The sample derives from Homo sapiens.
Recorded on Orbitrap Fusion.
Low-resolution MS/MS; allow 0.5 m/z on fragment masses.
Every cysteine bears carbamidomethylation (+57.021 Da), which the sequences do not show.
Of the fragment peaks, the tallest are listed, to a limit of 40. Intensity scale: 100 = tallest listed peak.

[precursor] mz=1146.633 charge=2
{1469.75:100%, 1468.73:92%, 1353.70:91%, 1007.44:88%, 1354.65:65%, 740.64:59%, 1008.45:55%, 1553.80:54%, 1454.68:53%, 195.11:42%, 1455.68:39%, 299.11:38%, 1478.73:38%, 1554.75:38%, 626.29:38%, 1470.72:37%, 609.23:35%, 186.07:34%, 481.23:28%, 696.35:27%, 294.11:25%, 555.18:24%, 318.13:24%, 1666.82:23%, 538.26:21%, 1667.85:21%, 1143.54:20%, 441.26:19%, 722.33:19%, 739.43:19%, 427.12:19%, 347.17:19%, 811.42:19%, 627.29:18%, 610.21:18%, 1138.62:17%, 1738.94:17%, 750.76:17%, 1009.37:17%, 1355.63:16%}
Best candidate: ANLQQAIVTPLK(+8.01)PVDNTYYK(+8.01)
Conf.: secure
Calculated mass: 2291.2496 Da; Share of listed intensity explained: 64%; Bonds covered: 14 of 19; Measured neutral mass: 2291.251 Da; Residues the ladder does not order: A1-N2, P10-L11, P13-V14, N16-T17, Y19-K20
Fragment assignments: 318.13 -> y2 +YK(+8.01) | 481.23 -> y3 +Y | 696.35 -> y5 +NT | 811.42 -> y6 +D | 1007.44 -> y8 +PV | 1143.54 -> y9 +K(+8.01) | 1353.70 -> y11 +PL | 1454.68 -> y12 +T | 1553.80 -> y13 +V | 1666.82 -> y14 +I | 186.07 -> b2 +AN | 299.11 -> b3 +L | 427.12 -> b4 +Q | 555.18 -> b5 +Q | 626.29 -> b6 +A | 739.43 -> b7 +I | 538.26 -> b5-NH3 | 609.23 -> b6-NH3 | 722.33 -> b7-NH3 | 610.21 -> b6-NH3 isotope | 627.29 -> b6 isotope | 1008.45 -> y8 isotope | 1354.65 -> y11 isotope | 1455.68 -> y12 isotope | 1554.75 -> y13 isotope | 1667.85 -> y14 isotope